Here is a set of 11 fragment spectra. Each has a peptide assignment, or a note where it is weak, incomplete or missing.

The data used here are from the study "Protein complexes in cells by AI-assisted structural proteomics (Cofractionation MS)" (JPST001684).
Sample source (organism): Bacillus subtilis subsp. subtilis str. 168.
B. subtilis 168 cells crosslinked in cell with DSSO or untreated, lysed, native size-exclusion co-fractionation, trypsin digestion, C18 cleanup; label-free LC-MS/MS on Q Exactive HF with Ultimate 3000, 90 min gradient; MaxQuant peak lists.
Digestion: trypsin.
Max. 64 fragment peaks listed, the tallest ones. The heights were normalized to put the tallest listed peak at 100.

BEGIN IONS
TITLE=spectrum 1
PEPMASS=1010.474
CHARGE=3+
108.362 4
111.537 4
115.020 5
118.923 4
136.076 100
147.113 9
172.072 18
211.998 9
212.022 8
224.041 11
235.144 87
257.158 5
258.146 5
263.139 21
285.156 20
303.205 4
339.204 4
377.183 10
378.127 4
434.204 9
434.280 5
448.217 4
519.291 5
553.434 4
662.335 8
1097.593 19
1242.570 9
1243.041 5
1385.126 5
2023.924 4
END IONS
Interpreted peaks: 147.113 [y1 +K], 662.335 [y5], 1097.593 [y9], 263.139 [b2 +YV], 377.183 [b3 +N], 434.204 [b4 +G], 258.146 [y2-H2O], 235.144 [a2], 172.072 [int. NG], 285.156 [int. NGL], 136.076 [Imm-Y]
Possible peptides:
#1 YVNGLESSAEDMSSSLFDAHVKKEEEK	0.60
Precursor neutral mass: 3028.400 Da

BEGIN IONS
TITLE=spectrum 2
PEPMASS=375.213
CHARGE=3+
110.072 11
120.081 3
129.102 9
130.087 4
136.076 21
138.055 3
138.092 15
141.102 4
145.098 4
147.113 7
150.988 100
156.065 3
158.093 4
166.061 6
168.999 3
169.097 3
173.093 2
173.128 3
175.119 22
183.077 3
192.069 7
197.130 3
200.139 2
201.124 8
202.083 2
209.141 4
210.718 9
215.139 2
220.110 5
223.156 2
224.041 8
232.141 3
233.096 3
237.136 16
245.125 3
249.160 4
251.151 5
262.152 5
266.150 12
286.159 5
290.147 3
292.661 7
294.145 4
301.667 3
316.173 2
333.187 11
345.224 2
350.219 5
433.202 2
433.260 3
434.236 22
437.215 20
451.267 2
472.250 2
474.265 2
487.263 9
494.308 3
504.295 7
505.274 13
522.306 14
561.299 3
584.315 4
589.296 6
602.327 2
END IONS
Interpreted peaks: 175.119 [y1 +R], 262.152 [y2 +S], 333.187 [y3 +A], 434.236 [y4 +T], 505.274 [y5 +A], 602.327 [y6 +P], 301.667 [y6(2+)], 237.136 [b2 +VH], 350.219 [b3 +L], 451.267 [b4 +T], 522.306 [b5 +A], 158.093 [y1-NH3], 245.125 [y2-NH3], 487.263 [y5-H2O], 584.315 [y6-H2O], 292.661 [y6-H2O(2+)], 433.260 [b4-H2O], 504.295 [b5-H2O], 209.141 [a2], 494.308 [a5], 110.072 [Imm-H]
Possible peptides:
#1 VHLTAPATASR	0.99
Modifications: none | Elemental formula: C48H82N16O15 | Explained intensity: 35% | Bond coverage: 9 of 10 | Species: Bacillus subtilis | Precursor neutral mass: 1122.617 Da

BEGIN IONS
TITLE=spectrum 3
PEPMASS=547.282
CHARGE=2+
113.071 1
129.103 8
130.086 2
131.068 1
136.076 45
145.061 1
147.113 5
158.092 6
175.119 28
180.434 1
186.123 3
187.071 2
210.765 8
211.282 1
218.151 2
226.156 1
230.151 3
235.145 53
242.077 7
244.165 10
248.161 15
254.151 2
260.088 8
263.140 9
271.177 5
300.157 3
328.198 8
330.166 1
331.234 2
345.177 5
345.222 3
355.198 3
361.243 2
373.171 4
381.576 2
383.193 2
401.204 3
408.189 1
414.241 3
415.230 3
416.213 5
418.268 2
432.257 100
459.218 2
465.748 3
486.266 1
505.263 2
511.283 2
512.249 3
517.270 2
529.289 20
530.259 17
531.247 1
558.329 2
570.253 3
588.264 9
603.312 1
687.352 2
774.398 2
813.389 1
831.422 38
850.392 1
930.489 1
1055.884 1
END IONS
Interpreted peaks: 147.113 [y1 +K], 244.165 [y2 +P], 558.329 [y5 +GKE], 774.398 [y7 +SE], 831.422 [y8 +G], 416.213 [y8(2+)], 930.489 [y9 +V], 465.748 [y9(2+)], 263.140 [b2 +YV], 850.392 [b8], 129.103 [y1-H2O], 130.086 [y1-NH3], 226.156 [y2-H2O], 355.198 [y3-H2O], 235.145 [a2], 373.171 [int. VGSE], 136.076 [Imm-Y]
Possible peptides:
#1 YVGSEGKEPK	0.99
Modifications: none | Elemental formula: C48H76N12O17 | Explained intensity: 39% | Bond coverage: 6 of 9 | Species: Bacillus subtilis | Precursor neutral mass: 1092.549 Da

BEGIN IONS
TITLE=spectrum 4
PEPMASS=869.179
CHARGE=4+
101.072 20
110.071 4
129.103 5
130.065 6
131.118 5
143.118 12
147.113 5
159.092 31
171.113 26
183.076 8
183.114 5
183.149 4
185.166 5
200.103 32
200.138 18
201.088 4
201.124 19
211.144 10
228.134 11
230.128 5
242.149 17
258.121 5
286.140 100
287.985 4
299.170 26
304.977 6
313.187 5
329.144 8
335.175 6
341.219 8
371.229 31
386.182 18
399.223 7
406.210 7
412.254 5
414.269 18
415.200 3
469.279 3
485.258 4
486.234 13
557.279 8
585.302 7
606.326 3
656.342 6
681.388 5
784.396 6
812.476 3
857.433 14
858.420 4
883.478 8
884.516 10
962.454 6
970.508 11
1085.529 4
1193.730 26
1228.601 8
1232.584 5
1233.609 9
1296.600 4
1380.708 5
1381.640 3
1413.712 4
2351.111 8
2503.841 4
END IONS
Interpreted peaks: 147.113 [y1 +K], 335.175 [y3 +GM], 406.210 [y4 +A], 606.326 [y6 +SL], 857.433 [y9 +GGH], 970.508 [y10 +I], 1085.529 [y11 +D], 171.113 [b2 +VA], 286.140 [b3 +D], 399.223 [b4 +I], 585.302 [b5 +W], 656.342 [b6 +A], 784.396 [b7 +Q], 883.478 [b8 +V], 129.103 [y1-H2O], 143.118 [a2], 371.229 [a4], 228.134 [int. VGA], 242.149 [int. LAG], 299.170 [int. AQV], 313.187 [int. LQA], 329.144 [int. QAE], 341.219 [int. QVL], 386.182 [int. WAQ], 412.254 [int. AQVL], 469.279 [int. QVLQ], 486.234 [int. ADIW], 101.072 [Imm-Q], 110.071 [Imm-H], 159.092 [Imm-W]
Possible peptides:
#1 VADIWAQVLQAEQVGAYDHFFDIGGHSLAGMK	0.90
Modifications: none | Elemental formula: C158H233N41O46S | Explained intensity: 61% | Bond coverage: 14 of 31 | Species: Bacillus subtilis | Precursor neutral mass: 3472.687 Da

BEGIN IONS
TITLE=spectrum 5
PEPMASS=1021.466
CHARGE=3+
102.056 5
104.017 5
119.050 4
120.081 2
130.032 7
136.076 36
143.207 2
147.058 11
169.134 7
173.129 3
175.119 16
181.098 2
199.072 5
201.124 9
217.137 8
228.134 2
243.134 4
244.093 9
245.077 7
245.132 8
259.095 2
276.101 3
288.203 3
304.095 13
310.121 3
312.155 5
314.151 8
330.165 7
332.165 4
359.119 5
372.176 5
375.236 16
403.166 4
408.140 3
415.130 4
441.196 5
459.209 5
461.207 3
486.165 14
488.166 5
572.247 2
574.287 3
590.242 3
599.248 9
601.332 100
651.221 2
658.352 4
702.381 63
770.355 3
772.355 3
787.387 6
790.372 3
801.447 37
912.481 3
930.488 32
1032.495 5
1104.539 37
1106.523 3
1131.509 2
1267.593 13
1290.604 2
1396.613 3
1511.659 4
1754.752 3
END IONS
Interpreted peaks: 175.119 [y1 +R], 288.203 [y2 +I], 375.236 [y3 +S], 601.332 [y5 +PE], 702.381 [y6 +T], 801.447 [y7 +V], 930.488 [y8 +E], 1104.539 [y9 +C[+71.0371]], 1267.593 [y10 +Y], 1511.659 [y12 +DE], 1754.752 [y14 +NE], 245.132 [b2 +IM], 332.165 [b3 +S], 574.287 [b5 +LE], 790.372 [b7 +ES], 1032.495 [b9 +LE], 912.481 [y8-H2O], 314.151 [b3-H2O], 772.355 [b7-H2O], 217.137 [a2], 173.129 [int. SL-CO], 201.124 [int. SL], 228.134 [int. LN], 243.134 [int. LE], 244.093 [int. NE], 245.077 [int. ED], 259.095 [int. EE], 276.101 [int. C[+71.0371]E-CO], 304.095 [int. C[+71.0371]E], 312.155 [int. SLE-H2O], 330.165 [int. SLE], 359.119 [int. NED], 372.176 [int. LEE], 403.166 [int. C[+71.0371]EV], 408.140 [int. DEY], 459.209 [int. SLEE], 461.207 [int. MSLE], 488.166 [int. NEDE], 102.056 [Imm-E], 136.076 [Imm-Y]
Possible peptides:
#1 IMSLEESLEYLNEDEYC[+71.0371]EVTPESIR	0.90
Species: Bacillus subtilis | Precursor neutral mass: 3061.376 Da

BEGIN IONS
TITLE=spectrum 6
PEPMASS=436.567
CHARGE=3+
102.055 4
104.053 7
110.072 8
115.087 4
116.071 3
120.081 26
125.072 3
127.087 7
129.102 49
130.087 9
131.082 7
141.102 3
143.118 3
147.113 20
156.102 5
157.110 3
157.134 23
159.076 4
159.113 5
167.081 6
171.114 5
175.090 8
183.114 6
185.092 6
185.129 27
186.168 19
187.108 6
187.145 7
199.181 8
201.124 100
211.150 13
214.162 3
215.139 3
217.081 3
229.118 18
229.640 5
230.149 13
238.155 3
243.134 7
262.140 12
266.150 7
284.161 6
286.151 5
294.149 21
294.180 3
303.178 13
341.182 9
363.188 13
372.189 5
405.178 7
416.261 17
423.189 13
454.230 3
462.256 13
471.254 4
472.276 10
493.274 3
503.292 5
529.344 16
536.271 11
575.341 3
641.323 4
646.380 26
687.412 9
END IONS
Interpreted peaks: 147.113 [y1 +K], 294.149 [y2 +M[Oxidation]], 423.189 [y3 +E], 536.271 [y4 +I], 372.189 [b3 +KQD], 471.254 [b4 +V], 129.102 [y1-H2O], 130.087 [y1-NH3], 230.149 [y2-CH4SO], 405.178 [y3-H2O], 472.276 [y4-CH4SO], 120.081 [b2-H2O(2+)], 454.230 [b4-NH3], 641.323 [b6-H2O], 102.055 [Imm-E], 104.053 [Imm-M]
Possible peptides:
#1 KQDVSTLIEM[Oxidation]K	0.99
Modifications: oxidation on M10 | Elemental formula: C55H98N14O20S | Explained intensity: 30% | Bond coverage: 6 of 10 | Species: Bacillus subtilis | Precursor neutral mass: 1306.679 Da

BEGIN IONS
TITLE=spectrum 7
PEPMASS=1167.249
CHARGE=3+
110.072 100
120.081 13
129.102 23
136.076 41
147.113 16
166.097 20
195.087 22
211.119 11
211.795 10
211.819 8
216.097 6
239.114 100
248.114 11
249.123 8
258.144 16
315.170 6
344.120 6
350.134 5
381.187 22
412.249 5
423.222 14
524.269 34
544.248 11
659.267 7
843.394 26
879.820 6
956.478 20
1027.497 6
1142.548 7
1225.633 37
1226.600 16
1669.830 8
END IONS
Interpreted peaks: 147.113 [y1 +K], 423.222 [y3 +FE], 524.269 [y4 +T], 239.114 [b2 +HT], 381.187 [b4 +AA], 544.248 [b5 +Y], 843.394 [b8 +DAL], 956.478 [b9 +I], 1142.548 [b11 +AD], 129.102 [y1-H2O], 258.144 [y2-H2O], 211.119 [a2], 216.097 [int. TN], 249.123 [int. FT], 350.134 [int. AYD], 110.072 [Imm-H], 120.081 [Imm-F], 136.076 [Imm-Y]
Possible peptides:
#1 HTAAYDALIADYLTNVVGEKEPEQFTVTFEK	0.90
Modifications: none | Elemental formula: C159H239N37O52 | Explained intensity: 74% | Bond coverage: 9 of 30 | Species: Bacillus subtilis | Precursor neutral mass: 3498.725 Da

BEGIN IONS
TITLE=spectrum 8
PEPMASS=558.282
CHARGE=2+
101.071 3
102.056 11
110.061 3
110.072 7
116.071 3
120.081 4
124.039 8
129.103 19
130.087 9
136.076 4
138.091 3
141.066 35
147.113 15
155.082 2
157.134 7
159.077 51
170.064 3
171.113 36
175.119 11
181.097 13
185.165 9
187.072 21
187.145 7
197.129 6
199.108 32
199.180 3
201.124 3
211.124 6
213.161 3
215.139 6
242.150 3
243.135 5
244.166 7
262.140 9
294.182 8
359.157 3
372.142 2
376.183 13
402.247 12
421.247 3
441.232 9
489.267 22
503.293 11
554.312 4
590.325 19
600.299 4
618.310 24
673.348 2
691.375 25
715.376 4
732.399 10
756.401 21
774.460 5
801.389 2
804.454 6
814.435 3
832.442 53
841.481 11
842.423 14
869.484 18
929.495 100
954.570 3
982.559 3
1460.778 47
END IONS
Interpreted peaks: 147.113 [y1 +K], 262.140 [y2 +D], 376.183 [y3 +N], 489.267 [y4 +L], 618.310 [y5 +E], 832.442 [y7 +TL], 929.495 [y8 +P], 187.072 [b2 +GE], 129.103 [y1-H2O], 130.087 [y1-NH3], 359.157 [y3-NH3], 600.299 [y5-H2O], 814.435 [y7-H2O], 159.077 [a2], 441.232 [int. EPTL], 102.056 [Imm-E]
Possible peptides:
#1 GEPTLELNDK	0.99
Modifications: none | Elemental formula: C47H78N12O19 | Explained intensity: 44% | Bond coverage: 7 of 9 | Species: Bacillus subtilis | Precursor neutral mass: 1114.549 Da

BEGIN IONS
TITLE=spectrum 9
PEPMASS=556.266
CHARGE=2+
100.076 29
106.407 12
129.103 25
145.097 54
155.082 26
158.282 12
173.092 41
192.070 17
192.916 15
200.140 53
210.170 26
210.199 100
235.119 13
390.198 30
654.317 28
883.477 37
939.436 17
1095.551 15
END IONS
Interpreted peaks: 390.198 [y3 +NEK], 654.317 [y5 +YT], 939.436 [y8 +DGI], 173.092 [b2 +AT], 129.103 [y1-H2O], 155.082 [b2-H2O], 145.097 [a2]
Possible peptides:
#1 ATDGIYTNEK	0.45
#2 ATDGLYTNEK	0.45
The sequence fits with Ile and with Leu.
Precursor neutral mass: 1110.517 Da

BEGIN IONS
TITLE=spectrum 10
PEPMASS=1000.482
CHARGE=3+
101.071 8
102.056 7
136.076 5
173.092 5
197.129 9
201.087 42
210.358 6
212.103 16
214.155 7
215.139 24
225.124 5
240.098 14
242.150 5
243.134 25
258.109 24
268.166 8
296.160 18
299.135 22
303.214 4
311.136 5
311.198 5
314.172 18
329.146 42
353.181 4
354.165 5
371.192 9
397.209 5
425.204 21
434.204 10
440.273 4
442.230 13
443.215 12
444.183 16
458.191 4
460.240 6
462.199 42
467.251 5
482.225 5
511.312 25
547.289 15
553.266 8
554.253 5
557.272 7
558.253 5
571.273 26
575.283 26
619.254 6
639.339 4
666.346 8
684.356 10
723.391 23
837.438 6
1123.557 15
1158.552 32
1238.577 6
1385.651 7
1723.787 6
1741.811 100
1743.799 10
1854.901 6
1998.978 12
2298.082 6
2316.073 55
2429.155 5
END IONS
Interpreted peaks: 303.214 [y2 +RK], 440.273 [y3 +H], 511.312 [y4 +A], 723.391 [y6 +PD], 837.438 [y7 +N], 1123.557 [y10 +NTA], 1238.577 [y11 +D], 1385.651 [y12 +F], 1741.811 [y15 +PMQ], 1854.901 [y16 +I], 2316.073 [y20], 1158.552 [y20(2+)], 2429.155 [y21 +I], 243.134 [b2 +EL], 314.172 [b3 +A], 443.215 [b4 +E], 571.273 [b5 +Q], 684.356 [b6 +I], 1723.787 [y15-H2O], 2298.082 [y20-H2O], 225.124 [b2-H2O], 296.160 [b3-H2O], 425.204 [b4-H2O], 553.266 [b5-H2O], 554.253 [b5-NH3], 666.346 [b6-H2O], 102.056 [a1], 215.139 [a2], 173.092 [int. TA], 201.087 [int. AE], 212.103 [int. PN], 214.155 [int. QI-CO], 240.098 [int. EQ-H2O], 242.150 [int. QI], 258.109 [int. EQ], 299.135 [int. PNS], 311.136 [int. AEQ-H2O], 329.146 [int. AEQ], 353.181 [int. EQI-H2O], 371.192 [int. EQI], 442.230 [int. LAEQ], 462.199 [int. PNSY], 575.283 [int. PNSYI], 619.254 [int. PMQFD], 101.071 [Imm-Q], 136.076 [Imm-Y]
Possible peptides:
#1 ELAEQIPNSYIPMQFDNTANPDAHRK	0.99
Modifications: none | Elemental formula: C130H199N37O43S | Explained intensity: 85% | Bond coverage: 15 of 25 | Species: Bacillus subtilis | Precursor neutral mass: 2998.424 Da

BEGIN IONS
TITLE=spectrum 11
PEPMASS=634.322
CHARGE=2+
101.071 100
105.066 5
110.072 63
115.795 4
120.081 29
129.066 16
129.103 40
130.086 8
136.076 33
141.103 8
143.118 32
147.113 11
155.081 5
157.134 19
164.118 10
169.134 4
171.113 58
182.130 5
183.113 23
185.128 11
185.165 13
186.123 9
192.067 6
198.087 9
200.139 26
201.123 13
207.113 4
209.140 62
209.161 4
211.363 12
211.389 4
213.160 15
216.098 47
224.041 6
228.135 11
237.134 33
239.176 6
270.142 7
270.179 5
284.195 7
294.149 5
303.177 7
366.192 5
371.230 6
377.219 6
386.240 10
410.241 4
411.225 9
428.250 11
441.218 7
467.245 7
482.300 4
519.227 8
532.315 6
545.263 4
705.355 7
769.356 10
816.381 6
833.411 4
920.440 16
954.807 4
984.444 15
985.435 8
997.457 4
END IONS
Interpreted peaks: 147.113 [y1 +K], 294.149 [y2 +M[Oxidation]], 441.218 [y3 +F], 769.356 [y6 +AEQ], 984.444 [y8 +SQ], 171.113 [b2 +VA], 284.195 [b3 +L], 371.230 [b4 +S], 129.103 [y1-H2O], 130.086 [y1-NH3], 377.219 [y3-CH4SO], 705.355 [y6-CH4SO], 833.411 [y7-CH4SO], 143.118 [a2], 101.071 [Imm-Q], 120.081 [Imm-F]
Possible peptides:
#1 VALSQAEQFM[Oxidation]K	0.99
Modifications: oxidation on M10 | Elemental formula: C55H90N14O18S | Explained intensity: 36% | Bond coverage: 7 of 10 | Species: Bacillus subtilis | Precursor neutral mass: 1266.629 Da